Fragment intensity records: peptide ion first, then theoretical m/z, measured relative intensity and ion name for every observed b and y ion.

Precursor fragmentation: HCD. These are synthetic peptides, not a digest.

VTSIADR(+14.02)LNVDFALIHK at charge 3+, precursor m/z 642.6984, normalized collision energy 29
147.11 2 y1
201.12 28 b2
284.17 21 y2
397.26 3 y3
471.77 1 y8^2
492.78 1 b9^2
510.34 3 y4
581.38 4 y5
670.40 6 y11^2
708.88 1 b13^2
727.91 11 y12^2
728.45 14 y6
763.43 39 y13^2
819.97 18 y14^2
843.47 10 y7
863.49 100 y15^2
914.01 34 y16^2
942.54 2 y8
984.55 4 b9

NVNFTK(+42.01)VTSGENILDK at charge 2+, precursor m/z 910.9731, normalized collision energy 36
147.11 29 y1
214.12 100 b2
262.14 42 y2
328.16 65 b3
375.22 56 y3
475.23 9 b4
488.31 24 y4
602.35 28 y5
746.38 7 b6
788.41 33 y7
875.45 33 y8
976.49 79 y9
1075.56 52 y10
1245.67 20 y11
1346.72 17 y12
1607.83 6 y14

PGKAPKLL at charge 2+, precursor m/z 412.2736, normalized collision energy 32
132.10 24 y1
155.08 23 b2
245.19 42 y2
283.18 19 b3
290.18 52 b6^2
335.24 4 y6^2
346.73 100 b7^2
354.21 58 b4
363.75 10 y7^2
373.28 11 y3
451.27 15 b5
470.33 67 y4
541.37 26 y5
579.36 36 b6
669.47 10 y6
692.45 11 b7
726.49 38 y7

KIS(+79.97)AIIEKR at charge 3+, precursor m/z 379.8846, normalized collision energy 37
175.12 100 y1
242.19 16 b2
273.17 5 y4^2
303.21 58 y2
432.26 93 y3
480.22 5 b4
545.34 66 y4
593.31 3 b5
658.42 9 y5
729.46 4 y6

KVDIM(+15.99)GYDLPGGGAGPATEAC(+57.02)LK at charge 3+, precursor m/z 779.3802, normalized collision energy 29
147.11 7 y1
228.17 2 b2
260.20 3 y2
420.23 7 y3
445.23 46 y8^2
456.28 3 b4
469.72 2 b8^2
473.74 12 y9^2
491.26 13 y4
526.26 3 b9^2
537.77 2 y11^2
566.28 2 y12^2
574.79 2 b10^2
594.79 2 y13^2
603.32 6 b5
620.31 14 y5
643.31 100 y14^2
660.32 11 b13^2
699.86 2 y15^2
721.35 28 y6
724.35 6 b15^2
792.39 14 y7
823.40 8 b7
889.44 53 y8
923.44 2 b19^2
938.43 31 b8
946.47 49 y9
997.47 4 y20^2
1017.50 12 y10
1051.51 63 b9
1074.52 9 y11
1131.55 8 y12
1188.57 16 y13
1205.59 4 b11
1262.61 2 b12
1285.62 16 y14
1319.63 5 b13
1390.67 8 b14
1447.69 5 b15

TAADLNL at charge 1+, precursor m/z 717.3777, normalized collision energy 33
173.09 65 b2
244.13 23 b3
246.14 25 y2
359.16 100 b4
359.23 4 y3
472.24 25 b5
586.28 7 b6

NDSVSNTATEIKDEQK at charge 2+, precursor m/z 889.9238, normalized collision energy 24
147.11 11 y1
230.08 29 b2
275.17 33 y2
317.11 23 b3
404.21 23 y3
416.18 15 b4
503.21 10 b5
519.24 34 y4
647.34 37 y5
682.34 37 y12^2
718.30 16 b7
731.87 18 y13^2
760.42 28 y6
775.39 100 y14^2
789.34 5 b8
816.87 5 b15^2
832.90 22 y15^2
990.51 39 y8
1019.43 10 b10
1061.55 41 y9
1132.51 15 b11
1162.59 33 y10
1276.64 31 y11
1363.67 63 y12
1375.63 16 b13
1504.68 11 b14
1632.73 3 b15

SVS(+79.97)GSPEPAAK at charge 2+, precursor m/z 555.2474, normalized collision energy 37
147.11 20 y1
187.11 3 b2
218.15 21 y2
258.14 4 y5^2
289.19 8 y3
306.67 6 y6^2
354.11 2 b3
386.24 100 y4
515.28 5 y5
612.34 62 y6
699.37 16 y7
756.39 16 y8

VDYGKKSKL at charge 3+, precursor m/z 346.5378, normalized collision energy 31
132.10 14 y1
215.10 11 b2
260.20 11 y2
302.21 4 y5^2
330.72 28 y6^2
347.23 15 y3
412.26 100 y7^2
453.76 2 b8^2
469.77 92 y8^2
475.32 33 y4
603.42 11 y5
660.44 74 y6
823.50 2 y7

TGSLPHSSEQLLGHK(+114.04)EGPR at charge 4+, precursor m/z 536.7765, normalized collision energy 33
159.08 25 b2
175.12 7 y1
246.11 5 b3
272.17 4 y2
329.19 13 y3
419.22 15 y6^2
447.73 16 y7^2
458.24 14 y4
504.27 17 y8^2
560.81 10 y9^2
563.62 34 y14^3
595.97 100 y15^3
624.84 4 y10^2
633.67 7 y16^3
657.33 6 b18^3
662.68 12 y17^3
681.68 52 y18^3
689.37 7 y11^2
700.37 13 y5
732.88 7 y12^2
776.40 49 y13^2
837.43 8 y6
844.93 20 y14^2
893.45 42 y15^2
894.45 54 y7
1007.54 14 y8
1120.62 5 y9

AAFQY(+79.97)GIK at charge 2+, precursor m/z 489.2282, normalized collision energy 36
143.08 37 b2
147.11 37 y1
260.20 6 y2
290.15 2 b3
317.22 26 y3
344.66 3 y5^2
418.21 13 b4
560.25 100 y4
688.31 35 y5
835.38 57 y6
906.41 11 y7

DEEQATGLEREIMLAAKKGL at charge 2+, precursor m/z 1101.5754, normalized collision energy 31
245.08 7 b2
317.22 56 y3
374.12 7 b3
445.31 28 y4
502.18 6 b4
516.35 17 y5
573.22 6 b5
587.39 13 y6
629.78 7 b11^2
674.26 2 b6
686.32 10 b12^2
700.47 6 y7
731.28 2 b7
751.84 12 b13^2
764.95 1 y14^2
808.39 6 b14^2
815.47 2 y15^2
831.51 5 y8
843.90 8 b15^2
850.99 2 y16^2
879.42 4 b16^2
915.02 8 y17^2
943.47 2 b17^2
944.60 1 y9
973.41 1 b9
979.54 7 y18^2
1007.52 100 b18^2
1036.03 33 b19^2
1044.06 18 y19^2
1129.51 2 b10
1229.74 2 y11
1258.55 4 b11
1358.78 2 y12
1371.64 5 b12
1502.68 3 b13
1615.76 1 b14